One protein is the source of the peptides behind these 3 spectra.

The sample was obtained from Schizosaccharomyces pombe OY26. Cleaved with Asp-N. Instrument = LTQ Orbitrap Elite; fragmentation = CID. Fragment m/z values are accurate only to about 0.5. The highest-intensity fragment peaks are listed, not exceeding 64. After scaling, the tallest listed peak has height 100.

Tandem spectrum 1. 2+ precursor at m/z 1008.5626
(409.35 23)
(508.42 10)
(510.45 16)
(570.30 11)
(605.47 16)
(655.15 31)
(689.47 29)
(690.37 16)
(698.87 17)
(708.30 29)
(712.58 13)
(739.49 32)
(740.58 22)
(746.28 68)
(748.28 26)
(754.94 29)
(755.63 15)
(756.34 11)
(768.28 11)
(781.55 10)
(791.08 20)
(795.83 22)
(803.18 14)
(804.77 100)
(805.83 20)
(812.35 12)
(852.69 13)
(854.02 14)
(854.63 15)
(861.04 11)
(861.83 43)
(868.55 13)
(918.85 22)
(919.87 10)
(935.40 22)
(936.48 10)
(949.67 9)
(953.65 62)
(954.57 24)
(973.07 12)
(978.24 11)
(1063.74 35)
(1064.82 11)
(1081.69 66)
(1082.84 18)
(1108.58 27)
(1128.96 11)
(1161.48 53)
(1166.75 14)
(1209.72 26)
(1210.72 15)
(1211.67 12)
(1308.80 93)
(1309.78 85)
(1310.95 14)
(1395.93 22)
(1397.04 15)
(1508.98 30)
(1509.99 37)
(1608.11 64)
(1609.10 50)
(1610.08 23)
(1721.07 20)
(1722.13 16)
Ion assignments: 409.35 = y3, 508.42 = y4, 605.47 = b11^2+, 655.15 = b12^2+, 739.49 = b7, 804.77 = b15^2+, 854.63 = b8, 861.04 = b16^2+, 953.65 = b9, 954.57 = b9 isotope, 1063.74 = y9, 1064.82 = y9 isotope, 1081.69 = b10, 1082.84 = b10 isotope, 1209.72 = b11, 1210.72 = b11 isotope, 1308.80 = b12, 1309.78 = b12 isotope, 1395.93 = b13, 1397.04 = b13 isotope, 1508.98 = b14, 1608.11 = b15, 1609.10 = b15 isotope, 1721.07 = b16, 1722.13 = b16 isotope
Rank 1: DLLARGIDVQQVSLVINY
Probability correct: 99%
Alternative assignments: nothing close

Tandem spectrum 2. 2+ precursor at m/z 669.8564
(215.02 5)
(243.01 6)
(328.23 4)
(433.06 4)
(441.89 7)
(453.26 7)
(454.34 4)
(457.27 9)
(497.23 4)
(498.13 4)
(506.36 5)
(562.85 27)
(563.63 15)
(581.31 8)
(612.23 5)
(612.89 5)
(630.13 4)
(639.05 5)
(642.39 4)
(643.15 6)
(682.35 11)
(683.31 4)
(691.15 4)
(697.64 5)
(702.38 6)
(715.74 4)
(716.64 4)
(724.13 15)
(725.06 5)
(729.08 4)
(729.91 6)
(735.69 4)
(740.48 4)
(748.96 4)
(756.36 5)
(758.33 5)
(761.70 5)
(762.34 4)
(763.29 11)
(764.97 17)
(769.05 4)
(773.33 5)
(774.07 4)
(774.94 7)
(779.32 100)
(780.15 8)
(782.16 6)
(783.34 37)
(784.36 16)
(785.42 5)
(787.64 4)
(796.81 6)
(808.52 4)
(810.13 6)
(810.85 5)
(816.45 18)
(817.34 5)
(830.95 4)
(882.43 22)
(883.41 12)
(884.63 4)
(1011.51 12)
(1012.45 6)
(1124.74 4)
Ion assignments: 215.02 = b2, 328.23 = b3, 453.26 = y3, 457.27 = b4, 562.85 = y9^2+, 581.31 = y4, 682.35 = y5, 683.31 = y5 isotope, 758.33 = b7, 783.34 = y6, 784.36 = y6 isotope, 882.43 = y7, 883.41 = y7 isotope, 1011.51 = y8, 1012.45 = y8 isotope, 1124.74 = y9
Rank 1: DVLEVTTKFMR
Probability correct: 99%
Alternative assignments: nothing close

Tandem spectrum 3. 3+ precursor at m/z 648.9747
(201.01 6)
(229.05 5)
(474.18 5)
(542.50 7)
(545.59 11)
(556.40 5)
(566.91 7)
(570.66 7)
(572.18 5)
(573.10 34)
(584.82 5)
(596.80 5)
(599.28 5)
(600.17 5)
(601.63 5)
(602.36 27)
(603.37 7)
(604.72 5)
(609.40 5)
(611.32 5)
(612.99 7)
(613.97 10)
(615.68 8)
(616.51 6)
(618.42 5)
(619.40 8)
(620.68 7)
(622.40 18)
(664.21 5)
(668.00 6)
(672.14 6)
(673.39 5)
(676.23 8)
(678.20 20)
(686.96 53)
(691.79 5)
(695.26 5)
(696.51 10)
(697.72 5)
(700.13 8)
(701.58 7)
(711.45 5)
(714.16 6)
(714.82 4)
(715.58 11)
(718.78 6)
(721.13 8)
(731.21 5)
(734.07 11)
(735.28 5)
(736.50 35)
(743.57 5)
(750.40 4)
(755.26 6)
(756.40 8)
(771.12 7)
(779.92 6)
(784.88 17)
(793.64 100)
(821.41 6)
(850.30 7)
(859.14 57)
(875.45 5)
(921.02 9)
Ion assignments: 229.05 = b2, 542.50 = y10^2+, 545.59 = y5, 573.10 = y15^3+ or b5, 602.36 = y6, 603.37 = y6 isotope, 615.68 = b10^2+, 622.40 = y11^2+, 678.20 = y12-18^2+ or y12-17^2+, 686.96 = y12^2+, 715.58 = y7, 736.50 = y13^2+, 779.92 = b14^2+, 793.64 = y14^2+, 859.14 = y15^2+, 875.45 = y8
Rank 1: DLMNVEC[+57.0215]HAC[+57.0215]IGGTLVR
Probability correct: 99%
Alternative assignments: nothing close

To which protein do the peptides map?
ATP-dependent RNA helicase eIF4A (tif1, P47943).

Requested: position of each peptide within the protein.
DLMNVECHACIGGTLVR (112-128), DVLEVTTKFMR (205-215), DLLARGIDVQQVSLVINY (316-333).

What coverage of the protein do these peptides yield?
The peptides include 46 of the 392 residues of the protein (12%).